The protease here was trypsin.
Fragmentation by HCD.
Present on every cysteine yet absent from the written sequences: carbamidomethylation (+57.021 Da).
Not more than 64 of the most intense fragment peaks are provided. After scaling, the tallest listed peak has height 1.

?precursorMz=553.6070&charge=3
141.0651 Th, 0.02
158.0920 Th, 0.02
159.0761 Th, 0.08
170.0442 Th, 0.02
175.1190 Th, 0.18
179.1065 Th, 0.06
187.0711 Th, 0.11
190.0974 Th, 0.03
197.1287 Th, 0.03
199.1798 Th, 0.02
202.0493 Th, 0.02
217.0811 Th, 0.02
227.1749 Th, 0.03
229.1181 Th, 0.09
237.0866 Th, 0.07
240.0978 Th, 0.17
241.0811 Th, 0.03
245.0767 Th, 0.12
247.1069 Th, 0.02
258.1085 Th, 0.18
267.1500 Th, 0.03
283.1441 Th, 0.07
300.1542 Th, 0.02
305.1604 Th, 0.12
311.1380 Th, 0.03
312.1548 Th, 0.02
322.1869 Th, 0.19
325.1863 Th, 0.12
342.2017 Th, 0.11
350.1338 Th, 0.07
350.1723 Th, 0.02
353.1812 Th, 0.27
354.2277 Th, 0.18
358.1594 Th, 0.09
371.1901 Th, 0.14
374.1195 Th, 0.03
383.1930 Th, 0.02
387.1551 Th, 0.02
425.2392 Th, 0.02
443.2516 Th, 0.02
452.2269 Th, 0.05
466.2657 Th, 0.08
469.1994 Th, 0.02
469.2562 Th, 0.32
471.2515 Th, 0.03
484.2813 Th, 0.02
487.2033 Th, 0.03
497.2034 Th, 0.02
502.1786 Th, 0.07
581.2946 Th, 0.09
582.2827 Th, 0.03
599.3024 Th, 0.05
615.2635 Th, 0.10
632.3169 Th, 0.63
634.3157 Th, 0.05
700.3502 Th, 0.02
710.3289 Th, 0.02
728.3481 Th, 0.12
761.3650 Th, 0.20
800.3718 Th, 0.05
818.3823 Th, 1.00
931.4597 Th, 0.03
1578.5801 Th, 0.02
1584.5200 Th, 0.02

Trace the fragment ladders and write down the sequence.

Neutral mass 1657.799 Da (precursor m/z 553.6070, 3+).

y ladder, starting at 19.018 for water plus a proton, read from the C-terminus:
y1 175.1190: +156.1012 = R
y2 322.1869: +147.0679 = F
y3 469.2562: +147.0693 = F
y4 632.3169: +163.0607 = Y
y5 761.3650: +129.0481 = E
y6 818.3823: +57.0173 = G
y7 931.4597: +113.0774 = L/I
Last y ion to MH+: 727.35 = an unresolved gap

b ladder (N-terminus first), start = proton (1.007):
b2 258.1085: +257.1012 = a gap (could be A + W, or C(+57.02) + P, or E + Q, in either order)
b3 371.1901: +113.0816 = L/I
b4 484.2813: +113.0912 = L/I
b5 599.3024: +115.0211 = D
b6 728.3481: +129.0457 = E

Reading, N- to C-terminus: <gap 257.1012>LLDELGEYFFR (unresolved stretches are given as masses). Any L could be I.

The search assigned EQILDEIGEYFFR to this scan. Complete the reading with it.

Gap 257.1012 -> EQ (257.101)
The whole peptide comes to 1657.799 Da, against 1657.799 measured.

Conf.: 99%
Assignments:
158.09  y1-17
159.08  internal-GE-28
175.12  y1
187.07  internal-GE
199.18  internal-IL-28
217.08  internal-DE-28
227.17  internal-IL
229.12  internal-LD
240.10  b2-18
241.08  b2-17
245.08  internal-DE
258.11  b2
283.14  internal-YF-28
300.15  internal-EIG
305.16  y2-17
311.14  internal-YF
322.19  y2
342.20  internal-ILD
350.13  internal-GEY
353.18  b3-18
358.16  internal-LDE
371.19  b3
452.23  y3-17
466.27  b4-18
469.26  y3
484.28  b4
497.20  internal-GEYF
581.29  b5-18
582.28  b5-17
599.30  b5
632.32  y4
700.35  a6
710.33  b6-18
728.35  b6
761.37  y5
800.37  y6-18
818.38  y6
931.46  y7